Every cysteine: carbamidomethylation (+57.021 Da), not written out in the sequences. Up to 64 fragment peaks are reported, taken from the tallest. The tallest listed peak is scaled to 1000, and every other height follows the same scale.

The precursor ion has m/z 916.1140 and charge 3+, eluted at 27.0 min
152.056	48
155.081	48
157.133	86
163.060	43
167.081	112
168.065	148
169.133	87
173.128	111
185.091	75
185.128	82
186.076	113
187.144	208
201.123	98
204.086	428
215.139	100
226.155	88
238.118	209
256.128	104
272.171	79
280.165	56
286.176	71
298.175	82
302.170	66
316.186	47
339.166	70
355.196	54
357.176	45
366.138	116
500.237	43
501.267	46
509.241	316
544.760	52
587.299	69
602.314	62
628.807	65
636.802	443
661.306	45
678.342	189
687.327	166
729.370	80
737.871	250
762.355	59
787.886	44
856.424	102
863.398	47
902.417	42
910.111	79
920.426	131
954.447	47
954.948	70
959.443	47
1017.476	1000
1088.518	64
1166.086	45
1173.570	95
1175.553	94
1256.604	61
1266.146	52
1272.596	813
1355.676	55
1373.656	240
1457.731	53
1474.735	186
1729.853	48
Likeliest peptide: ALTSQTGSSSGPVTVTPSAPGTTTCQPR (confident)
Elemental formula: C112H188N34O44S
Share of listed intensity explained: 72%
Bond coverage: 15 of 27
Peaks accounted for: {"y2": 272.171, "y5": 661.306, "y6": 762.355, "y7": 863.398, "y9": 1017.476, "y9^2+": 509.241, "y10": 1088.518, "y10^2+": 544.760, "y11": 1175.553, "y12": 1272.596, "y12^2+": 636.802, "y13": 1373.656, "y13^2+": 687.327, "b2": 185.128, "b3": 286.176, "b5": 501.267, "b6": 602.314, "b10": 920.426, "b13": 1173.570, "b16": 1474.735, "b19": 1729.853, "y9-18^2+": 500.237, "b4-18": 355.196, "b10-18": 902.417, "b11-18": 959.443, "b14-18": 1256.604, "b15-18": 1355.676, "a2": 157.133, "prec-18^3+": 910.111, "GP internal": 155.081, "PS-18 internal": 167.081, "VT-28 internal": 173.128, "PS internal": 185.091, "LT-28 internal": 187.144, "VT internal": 201.123, "LT internal": 215.139, "PSA-18 internal": 238.118, "PSA internal": 256.128, "PVT-18 internal": 280.165, "PVT internal": 298.175, "LTS internal": 302.170, "TPSA internal": 357.176}

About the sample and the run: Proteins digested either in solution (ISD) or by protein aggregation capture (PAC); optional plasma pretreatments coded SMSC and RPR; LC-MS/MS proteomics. Digestion: trypsin. Fragmentation was done with HCD.